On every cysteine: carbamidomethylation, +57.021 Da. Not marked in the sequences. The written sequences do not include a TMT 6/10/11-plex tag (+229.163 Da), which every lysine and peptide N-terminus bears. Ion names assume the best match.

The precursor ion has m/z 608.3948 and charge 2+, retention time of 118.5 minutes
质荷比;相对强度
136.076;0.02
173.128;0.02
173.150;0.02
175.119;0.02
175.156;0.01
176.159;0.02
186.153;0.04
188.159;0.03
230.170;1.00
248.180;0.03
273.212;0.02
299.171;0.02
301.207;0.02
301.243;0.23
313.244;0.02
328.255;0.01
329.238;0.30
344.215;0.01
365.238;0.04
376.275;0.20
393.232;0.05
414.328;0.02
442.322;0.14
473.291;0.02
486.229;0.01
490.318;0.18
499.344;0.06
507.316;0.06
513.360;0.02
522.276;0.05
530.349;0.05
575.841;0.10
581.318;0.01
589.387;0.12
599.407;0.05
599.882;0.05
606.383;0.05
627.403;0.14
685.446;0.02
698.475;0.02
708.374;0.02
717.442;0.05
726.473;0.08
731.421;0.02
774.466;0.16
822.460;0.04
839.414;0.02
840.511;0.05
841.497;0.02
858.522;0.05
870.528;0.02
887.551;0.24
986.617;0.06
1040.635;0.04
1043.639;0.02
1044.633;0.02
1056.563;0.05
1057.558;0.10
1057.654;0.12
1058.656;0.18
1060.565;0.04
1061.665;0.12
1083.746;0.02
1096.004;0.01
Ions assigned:
- y_1 +K, 376.275
- y_2 +N, 490.318
- y_3 +V, 589.387
- y_4 +Q, 717.442
- y_5 +G, 774.466
- y_6 +L, 887.551
- b_1 +V, 329.238
- b_2 +L, 442.322
- b_3 +G, 499.344
- b_4 +Q, 627.403
- b_5 +V, 726.473
- b_6 +N, 840.511
- y_2-NH3, 473.291
- y_6-NH3, 870.528
- a_1, 301.243
- a_2, 414.328
- a_4, 599.407
- a_5, 698.475
- prec-NH3++, 599.882
- internal LGQ, 299.171
- intact tag, 230.170
Peptide matches:
1. VLGQVNK (99%)
Modifications: only the fixed ones | Elemental formula: C49[13C]8H100N12[15N]2O14 | Calculated monoisotopic mass: 1214.7753 Da | Precursor mass error: -0.2 ppm | Share of listed intensity explained: 65% | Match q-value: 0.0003 | Taxon: Homo sapiens | Precursor neutral mass: 1214.775 Da | Order not fixed by the main ion series: none

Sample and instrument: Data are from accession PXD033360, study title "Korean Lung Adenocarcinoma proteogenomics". Material from Homo sapiens was analysed. Conditions of this sample: material: lung tissue; clinical group: never-smoker lung adenocarcinoma without EGFR or ALK alteration; extract: tryptic peptides, high-pH reversed-phase fraction, global proteome; fraction: 21. Proteins were proteolysed with trypsin. How were the spectra acquired? On Q Exactive, using HCD.